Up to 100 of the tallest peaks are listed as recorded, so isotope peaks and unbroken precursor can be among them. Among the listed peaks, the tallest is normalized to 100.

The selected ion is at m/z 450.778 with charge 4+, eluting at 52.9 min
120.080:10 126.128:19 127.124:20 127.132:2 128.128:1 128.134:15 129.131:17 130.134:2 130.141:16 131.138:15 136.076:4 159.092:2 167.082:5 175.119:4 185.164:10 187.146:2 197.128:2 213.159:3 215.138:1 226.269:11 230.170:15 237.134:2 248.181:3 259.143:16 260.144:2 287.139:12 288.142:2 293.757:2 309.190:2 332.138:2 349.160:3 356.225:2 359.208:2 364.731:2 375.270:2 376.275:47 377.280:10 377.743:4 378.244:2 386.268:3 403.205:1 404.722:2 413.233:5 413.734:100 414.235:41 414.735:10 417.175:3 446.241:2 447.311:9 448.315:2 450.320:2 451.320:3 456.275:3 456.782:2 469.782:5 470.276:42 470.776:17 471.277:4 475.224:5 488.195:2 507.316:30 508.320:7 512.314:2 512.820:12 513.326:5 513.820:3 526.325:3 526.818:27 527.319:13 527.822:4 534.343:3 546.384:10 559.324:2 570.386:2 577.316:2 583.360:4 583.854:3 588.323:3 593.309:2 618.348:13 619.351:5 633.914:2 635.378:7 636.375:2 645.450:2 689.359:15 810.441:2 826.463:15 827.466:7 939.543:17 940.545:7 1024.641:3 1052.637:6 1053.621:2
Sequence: (tmt)-RPVEDLILQMK(tmt) - very high
Modifications: a TMT 6/10/11-plex tag on the N-terminus and a TMT 6/10/11-plex tag on K11
Chemical formula: C75[13C]8H144N18[15N]2O21S
Calculated mass: 1799.0745 Da
Matched intensity: 71%
Cleavages seen: 8 of 10
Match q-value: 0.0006
Protein: Probable ATP-dependent RNA helicase DHX37 (DHX37, Q8IY37)
Position in protein: 703-713
Protein's organism: Homo sapiens
Residues whose order the peaks leave open: P2-E4
Peaks accounted for:
413.734,b5 2+
376.275,y1
470.276,b6 2+
414.235,b5 2+ M+1
507.316,y2
526.818,b7 2+
127.124,reporter ion
126.128,reporter ion
129.131,reporter ion
939.543,b6
470.776,b6 2+ M+1
130.141,reporter ion
230.170,tag ion
826.463,b5
128.134,reporter ion
131.138,reporter ion
618.348,y3-NH3
527.319,b7 2+ M+1
377.280,y1 M+1
414.735,b5 2+ M+2
635.378,y3
508.320,y2 M+1
827.466,b5 M+1
940.545,b6 M+1
1052.637,b7
619.351,y3-NH3 M+1
527.822,b7 2+ M+2
471.277,b6 2+ M+2
583.360,b8 2+
1024.641,a7
386.268,b1
356.225,b4 2+
197.128,int(PV)
130.134,reporter ion
127.132,reporter ion
128.128,reporter ion

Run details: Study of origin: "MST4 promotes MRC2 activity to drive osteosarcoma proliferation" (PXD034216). Organism: Homo sapiens. The sample: strain: SaOS-2; material: osteosarcoma cells; tmt mix: MST4 overexpression and empty vector control, three replicates each. Peptides were produced with trypsin as the protease. Instrument: Orbitrap Fusion (fragmentation by HCD).